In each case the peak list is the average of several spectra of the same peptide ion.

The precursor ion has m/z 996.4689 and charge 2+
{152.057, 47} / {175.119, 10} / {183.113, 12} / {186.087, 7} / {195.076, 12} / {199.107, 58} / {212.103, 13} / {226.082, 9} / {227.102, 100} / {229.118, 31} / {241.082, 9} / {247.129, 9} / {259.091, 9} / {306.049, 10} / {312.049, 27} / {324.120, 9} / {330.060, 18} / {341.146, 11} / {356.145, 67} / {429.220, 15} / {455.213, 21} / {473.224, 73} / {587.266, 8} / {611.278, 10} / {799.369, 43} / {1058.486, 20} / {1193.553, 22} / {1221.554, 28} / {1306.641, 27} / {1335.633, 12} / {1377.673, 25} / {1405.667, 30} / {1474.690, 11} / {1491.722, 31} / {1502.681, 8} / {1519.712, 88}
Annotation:
247.129: y2 +EV
473.224: y4 +PE
587.266: y5 +N
186.087: b2 +AN
429.220: b4 +SR
799.369: b8
1058.486: b11 +TTG
1221.554: b12 +Y
611.278: b12++
1405.667: b14 +LA
1519.712: b15 +N
229.118: y2-H2O
455.213: y4-H2O
1502.681: b15-NH3
1193.553: a12
1377.673: a14
1491.722: a15
199.107: internal PT
212.103: internal NP
227.102: internal PE
241.082: internal EE-H2O
259.091: internal EE
341.146: internal NPE
356.145: internal PEE
Proposed peptide: ANSRPTGDTTGYLANPEEV [0.90]
Modifications: none; Chemical formula: C83H130N24O33; Theoretical neutral mass: 1990.9232 Da; From protein: Probable anaerobic dimethyl sulfoxide reductase chain YnfG (ynfG, P0AAJ1); Species: Escherichia coli; Residues whose order the peaks leave open: A1-N2, S3-R4, P5-D8, T9-G11, L13-A14, P16-E17, E18-V19

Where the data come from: The sample comes from Escherichia coli. Fragmented by HCD.